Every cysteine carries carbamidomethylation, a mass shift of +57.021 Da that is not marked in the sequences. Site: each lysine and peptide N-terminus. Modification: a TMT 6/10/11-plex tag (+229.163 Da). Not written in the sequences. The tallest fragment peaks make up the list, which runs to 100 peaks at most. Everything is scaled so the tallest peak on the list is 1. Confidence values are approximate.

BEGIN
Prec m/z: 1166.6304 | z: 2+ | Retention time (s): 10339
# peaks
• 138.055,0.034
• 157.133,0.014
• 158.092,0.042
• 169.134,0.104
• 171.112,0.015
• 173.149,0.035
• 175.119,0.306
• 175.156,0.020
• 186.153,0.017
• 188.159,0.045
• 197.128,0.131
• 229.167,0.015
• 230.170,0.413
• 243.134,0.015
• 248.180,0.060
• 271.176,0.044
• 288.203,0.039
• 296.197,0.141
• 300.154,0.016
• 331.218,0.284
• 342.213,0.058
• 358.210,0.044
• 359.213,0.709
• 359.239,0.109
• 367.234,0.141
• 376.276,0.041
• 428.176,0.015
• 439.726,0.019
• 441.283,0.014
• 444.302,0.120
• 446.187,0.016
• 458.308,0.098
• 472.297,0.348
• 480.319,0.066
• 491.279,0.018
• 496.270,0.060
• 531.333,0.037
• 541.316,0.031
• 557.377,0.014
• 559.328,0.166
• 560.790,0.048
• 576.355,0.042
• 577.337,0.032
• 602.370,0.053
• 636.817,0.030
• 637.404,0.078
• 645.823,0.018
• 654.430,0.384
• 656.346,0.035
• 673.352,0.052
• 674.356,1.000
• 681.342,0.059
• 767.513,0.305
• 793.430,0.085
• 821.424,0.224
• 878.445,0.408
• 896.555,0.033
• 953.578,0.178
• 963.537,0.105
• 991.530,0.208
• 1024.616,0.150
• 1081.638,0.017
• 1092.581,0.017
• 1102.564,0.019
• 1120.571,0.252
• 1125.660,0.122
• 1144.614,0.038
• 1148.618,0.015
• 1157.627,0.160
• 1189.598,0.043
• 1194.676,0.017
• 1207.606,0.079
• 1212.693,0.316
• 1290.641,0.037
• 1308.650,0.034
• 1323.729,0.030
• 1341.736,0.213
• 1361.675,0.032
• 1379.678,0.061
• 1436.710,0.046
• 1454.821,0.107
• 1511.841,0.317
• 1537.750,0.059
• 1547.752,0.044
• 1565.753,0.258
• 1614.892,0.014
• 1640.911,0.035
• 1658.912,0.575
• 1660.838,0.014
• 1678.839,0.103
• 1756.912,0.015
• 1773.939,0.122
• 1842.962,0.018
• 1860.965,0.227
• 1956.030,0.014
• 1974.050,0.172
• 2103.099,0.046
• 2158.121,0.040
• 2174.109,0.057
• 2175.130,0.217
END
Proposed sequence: ELSDFGLESTAGEIPVVAIR - 99%
Modified residues: only the fixed ones
Calculated monoisotopic mass: 2331.2525 Da
Error: -2.7 ppm
Matched intensity: 88%
Source protein: Protein disulfide-isomerase A3 (PDIA3, P30101)
Position in protein: 310-329
Peptide ends: one end was not made by the enzyme
Matched peaks: y1-NH3 at 158.092, internal PV-CO at 169.134, internal GL at 171.112, y1 at 175.119, internal PV at 197.128, cleaved tag at 230.170, internal LE at 243.134, y2-NH3 at 271.176, y2 at 288.203, internal PVV at 296.197, internal GLE at 300.154, a1 at 331.218, y3-NH3 at 342.213, b1 at 359.213, y3 at 359.239, internal PVVA at 367.234, y4-NH3 at 441.283, a2 at 444.302, y4 at 458.308, b2 at 472.297, internal PVVAI at 480.319, a3 at 531.333, b3-H2O at 541.316, y5 at 557.377, b3 at 559.328, y6-NH3 at 637.404, y6 at 654.430, b4-H2O at 656.346, b4 at 674.356, y7 at 767.513, a5 at 793.430, b5 at 821.424, b6 at 878.445, y8 at 896.555, y9 at 953.578, a7 at 963.537, b7 at 991.530, y10 at 1024.616, a8 at 1092.581, b8-H2O at 1102.564, b8 at 1120.571, y11 at 1125.660, precursor-H2O^2 at 1157.627, b9-H2O at 1189.598, y12-H2O at 1194.676, b9 at 1207.606, y12 at 1212.693, b10-H2O at 1290.641, b10 at 1308.650, y13-H2O at 1323.729, y13 at 1341.736, b11-H2O at 1361.675, b11 at 1379.678, b12 at 1436.710, y14 at 1454.821, y15 at 1511.841, a13 at 1537.750, b13-H2O at 1547.752, b13 at 1565.753, y16-H2O at 1640.911, y16 at 1658.912, b14-H2O at 1660.838, b14 at 1678.839, y17-NH3 at 1756.912, y17 at 1773.939, y18-H2O at 1842.962, y18 at 1860.965, b17-H2O at 1956.030

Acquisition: The sample is from Homo sapiens. Sample details: material: lung tissue; clinical group: never-smoker lung adenocarcinoma without EGFR or ALK alteration; extract: tryptic peptides, high-pH reversed-phase fraction, global proteome; fraction: 9. The proteins had been digested by trypsin. Fragmentation: HCD; instrument: Q Exactive.